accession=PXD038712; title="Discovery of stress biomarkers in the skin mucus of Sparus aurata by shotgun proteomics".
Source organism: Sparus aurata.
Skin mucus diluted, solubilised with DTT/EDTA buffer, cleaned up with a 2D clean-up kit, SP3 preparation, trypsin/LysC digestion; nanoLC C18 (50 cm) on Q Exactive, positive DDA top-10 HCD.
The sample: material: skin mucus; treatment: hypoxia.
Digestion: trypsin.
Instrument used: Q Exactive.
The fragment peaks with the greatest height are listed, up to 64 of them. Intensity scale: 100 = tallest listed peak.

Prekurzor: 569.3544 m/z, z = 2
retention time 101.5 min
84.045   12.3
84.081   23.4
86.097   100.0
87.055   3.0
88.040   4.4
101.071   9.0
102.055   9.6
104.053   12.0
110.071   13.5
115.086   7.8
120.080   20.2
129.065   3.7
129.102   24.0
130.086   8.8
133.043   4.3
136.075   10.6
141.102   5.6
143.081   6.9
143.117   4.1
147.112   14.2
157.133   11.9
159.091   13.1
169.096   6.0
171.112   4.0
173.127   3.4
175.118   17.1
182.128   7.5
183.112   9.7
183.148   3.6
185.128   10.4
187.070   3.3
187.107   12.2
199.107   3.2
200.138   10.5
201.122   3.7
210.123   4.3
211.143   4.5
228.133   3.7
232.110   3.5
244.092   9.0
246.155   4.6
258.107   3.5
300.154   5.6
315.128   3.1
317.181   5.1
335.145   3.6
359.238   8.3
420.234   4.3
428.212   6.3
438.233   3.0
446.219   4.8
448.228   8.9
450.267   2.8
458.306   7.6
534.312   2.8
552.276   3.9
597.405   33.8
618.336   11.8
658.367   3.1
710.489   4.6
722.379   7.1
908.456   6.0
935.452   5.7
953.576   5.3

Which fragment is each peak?
84.045 [imm Q-NH3] | 86.097 [imm L/I] | 88.040 [imm D] | 101.071 [imm Q] | 157.133 [a2] | 175.118 [y1] | 185.128 [b2] | 300.154 [b3] | 315.128 [int. ADQ] | 428.212 [b4] | 597.405 [y5] | 710.489 [y6] | 953.576 [y8]

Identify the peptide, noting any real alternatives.
LADQIPLVIR 99%

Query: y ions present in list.
y1, y5, y6 and y8.